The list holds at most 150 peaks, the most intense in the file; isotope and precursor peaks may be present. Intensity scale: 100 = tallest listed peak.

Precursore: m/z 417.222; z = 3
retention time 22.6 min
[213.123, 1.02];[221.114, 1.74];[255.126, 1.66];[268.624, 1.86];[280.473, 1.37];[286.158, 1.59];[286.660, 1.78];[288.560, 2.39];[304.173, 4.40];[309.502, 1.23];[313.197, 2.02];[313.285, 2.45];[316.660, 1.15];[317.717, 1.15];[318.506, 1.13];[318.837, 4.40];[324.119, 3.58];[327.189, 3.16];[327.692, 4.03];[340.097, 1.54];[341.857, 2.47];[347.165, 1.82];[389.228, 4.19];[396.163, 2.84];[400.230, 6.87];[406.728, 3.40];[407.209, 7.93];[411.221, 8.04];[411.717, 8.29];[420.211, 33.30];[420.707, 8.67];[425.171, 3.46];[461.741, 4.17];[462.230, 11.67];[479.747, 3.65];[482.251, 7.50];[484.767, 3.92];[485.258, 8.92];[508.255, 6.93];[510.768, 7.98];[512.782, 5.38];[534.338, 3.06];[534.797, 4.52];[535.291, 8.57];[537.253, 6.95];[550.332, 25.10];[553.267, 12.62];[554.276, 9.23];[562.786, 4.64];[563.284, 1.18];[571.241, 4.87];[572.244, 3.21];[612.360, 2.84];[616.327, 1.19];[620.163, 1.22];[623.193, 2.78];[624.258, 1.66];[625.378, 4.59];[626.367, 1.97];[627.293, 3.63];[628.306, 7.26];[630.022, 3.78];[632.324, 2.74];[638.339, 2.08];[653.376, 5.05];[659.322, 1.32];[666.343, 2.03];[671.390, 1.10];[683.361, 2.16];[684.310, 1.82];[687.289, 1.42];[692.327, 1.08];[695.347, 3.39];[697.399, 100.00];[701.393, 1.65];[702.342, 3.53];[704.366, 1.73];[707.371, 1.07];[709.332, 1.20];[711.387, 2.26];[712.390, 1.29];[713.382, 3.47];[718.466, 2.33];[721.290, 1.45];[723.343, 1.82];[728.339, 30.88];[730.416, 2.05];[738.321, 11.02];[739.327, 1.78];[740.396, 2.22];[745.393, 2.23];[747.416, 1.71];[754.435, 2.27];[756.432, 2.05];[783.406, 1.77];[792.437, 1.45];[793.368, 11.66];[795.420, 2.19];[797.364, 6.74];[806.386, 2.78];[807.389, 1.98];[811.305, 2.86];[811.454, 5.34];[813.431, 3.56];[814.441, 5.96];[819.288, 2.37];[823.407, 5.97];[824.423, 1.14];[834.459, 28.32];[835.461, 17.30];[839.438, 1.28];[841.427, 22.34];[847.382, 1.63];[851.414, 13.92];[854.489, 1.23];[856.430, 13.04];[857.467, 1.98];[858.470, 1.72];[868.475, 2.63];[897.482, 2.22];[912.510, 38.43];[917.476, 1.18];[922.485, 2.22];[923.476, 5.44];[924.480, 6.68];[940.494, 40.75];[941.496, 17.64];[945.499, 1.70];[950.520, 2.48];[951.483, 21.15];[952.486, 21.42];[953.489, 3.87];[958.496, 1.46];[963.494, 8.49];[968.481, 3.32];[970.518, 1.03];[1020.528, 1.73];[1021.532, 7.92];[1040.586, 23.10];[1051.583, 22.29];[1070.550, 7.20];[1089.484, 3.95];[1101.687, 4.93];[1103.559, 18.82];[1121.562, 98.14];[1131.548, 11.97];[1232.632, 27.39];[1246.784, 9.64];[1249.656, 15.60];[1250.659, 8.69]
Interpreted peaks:
550.332 → y4
697.399 → y5
834.459 → y6
963.494 → y7
482.251 → y7^2+
1020.528 → y8
510.768 → y8^2+
1121.562 → y9
553.267 → b5
856.430 → b7
485.258 → b8^2+
534.797 → b9^2+
945.499 → y7-H2O
1103.559 → y9-H2O
213.123 → b2-NH3
268.624 → b5-NH3^2+
420.211 → b7-NH3^2+
951.483 → b8-H2O
952.486 → b8-NH3
1051.583 → b9-NH3
411.221 → parent-H2O^3+
1249.656 → parent
304.173 → internal FR
425.171 → internal TGEH
420.707 → b7-NH3^2+ M+1
554.276 → b5 M+1
835.461 → y6 M+1
953.489 → b8-NH3 M+1
1250.659 → parent M+1
Top candidate: KTGEHFRLVY
P(correct): 99%
Modifications: none | Elemental formula: C58H88N16O15 | Explained intensity: 46% | Backbone bonds with an ion: 9 of 9 | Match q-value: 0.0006 | Precursor neutral mass: 1248.644 Da

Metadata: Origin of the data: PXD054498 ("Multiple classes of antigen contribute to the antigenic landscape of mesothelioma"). Source species: Homo sapiens. No protease digestion was performed before the peptides were measured. Data were collected on Bruker Daltonics timsTOF series.